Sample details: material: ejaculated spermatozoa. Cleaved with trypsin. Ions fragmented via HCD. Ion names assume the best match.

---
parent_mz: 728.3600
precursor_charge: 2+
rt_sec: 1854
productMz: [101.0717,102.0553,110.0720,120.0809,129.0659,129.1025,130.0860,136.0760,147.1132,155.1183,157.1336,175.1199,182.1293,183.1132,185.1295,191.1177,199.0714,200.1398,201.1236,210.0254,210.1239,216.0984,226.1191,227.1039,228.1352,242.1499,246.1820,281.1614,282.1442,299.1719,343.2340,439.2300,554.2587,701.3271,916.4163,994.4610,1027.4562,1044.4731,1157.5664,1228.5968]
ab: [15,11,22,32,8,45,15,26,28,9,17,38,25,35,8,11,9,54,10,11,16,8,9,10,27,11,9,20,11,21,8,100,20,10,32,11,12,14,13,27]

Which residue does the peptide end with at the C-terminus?
R = arginine.

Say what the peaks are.
101.0717: a1; 120.0809: Imm-F; 136.0760: Imm-Y; 157.1336: internal-AL-CO; 175.1199: y1; 185.1295: internal-AL; 200.1398: a2; 210.1239: b2-H2O; 216.0984: internal-QS; 228.1352: b2; 242.1499: internal-LQ; 281.1614: b3-H2O; 282.1442: b3-NH3; 299.1719: b3; 439.2300: y3; 554.2587: y4; 701.3271: y5; 916.4163: y7; 1027.4562: y8-NH3; 1044.4731: y8; 1157.5664: y9; 1228.5968: y10

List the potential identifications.
QVALQSQFN(deam)TYR
Reliability: 90%

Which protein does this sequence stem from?
Coiled-coil domain-containing protein 40 (CCDC40, Q4G0X9), residues 576 to 587.

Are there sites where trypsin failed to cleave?
It has none.